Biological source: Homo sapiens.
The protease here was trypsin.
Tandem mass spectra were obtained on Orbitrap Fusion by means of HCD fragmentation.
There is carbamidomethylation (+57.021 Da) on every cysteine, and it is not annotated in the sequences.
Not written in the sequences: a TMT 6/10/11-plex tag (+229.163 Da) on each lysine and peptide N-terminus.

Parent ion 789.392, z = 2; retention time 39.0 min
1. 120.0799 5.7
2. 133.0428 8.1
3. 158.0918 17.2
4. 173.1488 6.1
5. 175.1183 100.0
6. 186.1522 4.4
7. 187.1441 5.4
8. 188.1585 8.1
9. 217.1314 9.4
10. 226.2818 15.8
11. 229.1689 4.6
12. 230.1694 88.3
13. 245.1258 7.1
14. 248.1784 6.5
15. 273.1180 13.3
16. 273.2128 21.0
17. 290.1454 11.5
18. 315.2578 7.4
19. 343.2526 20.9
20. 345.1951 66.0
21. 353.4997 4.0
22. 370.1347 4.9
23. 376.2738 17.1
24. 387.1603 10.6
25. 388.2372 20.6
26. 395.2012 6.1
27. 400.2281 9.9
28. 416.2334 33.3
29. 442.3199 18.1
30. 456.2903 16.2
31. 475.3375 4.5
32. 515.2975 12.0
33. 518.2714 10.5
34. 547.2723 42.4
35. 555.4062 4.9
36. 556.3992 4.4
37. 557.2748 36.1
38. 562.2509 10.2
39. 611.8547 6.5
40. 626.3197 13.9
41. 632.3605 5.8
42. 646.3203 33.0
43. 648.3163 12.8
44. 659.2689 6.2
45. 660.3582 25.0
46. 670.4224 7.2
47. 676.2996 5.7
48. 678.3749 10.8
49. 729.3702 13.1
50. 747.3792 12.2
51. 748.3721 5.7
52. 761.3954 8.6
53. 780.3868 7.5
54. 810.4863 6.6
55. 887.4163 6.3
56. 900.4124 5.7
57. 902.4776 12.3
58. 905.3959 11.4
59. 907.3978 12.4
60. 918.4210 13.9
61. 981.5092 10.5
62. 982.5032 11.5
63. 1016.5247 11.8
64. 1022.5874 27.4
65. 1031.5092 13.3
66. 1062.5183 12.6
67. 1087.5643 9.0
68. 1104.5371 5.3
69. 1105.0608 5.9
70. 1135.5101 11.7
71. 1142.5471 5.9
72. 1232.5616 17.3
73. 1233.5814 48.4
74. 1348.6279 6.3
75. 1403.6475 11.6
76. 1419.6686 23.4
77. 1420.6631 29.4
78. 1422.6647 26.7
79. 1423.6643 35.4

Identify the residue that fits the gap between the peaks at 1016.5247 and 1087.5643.
Between the peaks lies a gap of 71.0396, matching alanine (A), for which the residue mass is 71.0371.

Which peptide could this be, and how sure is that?
DAMLELNASNDR (confident, 99%)

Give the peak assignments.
{"175.1183": "y1", "290.1454": "y2", "562.2509": "y5", "676.2996": "y6", "395.2012": "y7(2+)", "918.4210": "y8", "1031.5092": "y9", "1233.5814": "y11", "345.1951": "b1", "416.2334": "b2", "547.2723": "b3", "660.3582": "b4", "902.4776": "b6", "1016.5247": "b7", "1087.5643": "b8", "1403.6475": "b11", "158.0918": "y1-17", "273.1180": "y2-17", "387.1603": "y3-17", "659.2689": "y6-17", "900.4124": "y8-18", "388.2372": "a2", "632.3605": "a4", "780.3868": "parent-18(2+)", "230.1694": "whole tag"}